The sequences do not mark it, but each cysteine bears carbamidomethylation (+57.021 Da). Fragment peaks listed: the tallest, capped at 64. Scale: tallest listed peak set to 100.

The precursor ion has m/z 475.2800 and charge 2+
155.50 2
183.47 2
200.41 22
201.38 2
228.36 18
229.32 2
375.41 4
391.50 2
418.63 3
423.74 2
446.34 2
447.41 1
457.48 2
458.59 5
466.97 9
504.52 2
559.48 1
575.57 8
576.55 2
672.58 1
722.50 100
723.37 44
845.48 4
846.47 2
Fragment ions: y3 at 391.50; y5 at 575.57; y6 at 722.50; y7^2 at 418.63; b2 at 228.36; b3 at 375.41; b5 at 559.48; b6 at 672.58; a2 at 200.41; y5 iso1 at 576.55; y6 iso1 at 723.37
ID: NIFAIIMK, probability 0.99
Modified residues: none | Molecular formula: C45H76N10O10S | Calculated monoisotopic mass: 948.5467 Da | Intensity explained: 85% | From protein: Uncharacterized protein (CHLRE_07g341550v5, A8ITQ1) | Organism: Chlamydomonas reinhardtii | Observed mass: 948.545 Da

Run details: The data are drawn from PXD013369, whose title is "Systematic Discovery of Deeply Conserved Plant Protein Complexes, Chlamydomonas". Taxon: Chlamydomonas reinhardtii. Sample conditions: run type: fraction series; material: whole cells; fraction: 50. Digestion protease: trypsin. Peptides were fragmented with CID. Low-resolution MS/MS; allow 0.5 m/z on fragment masses.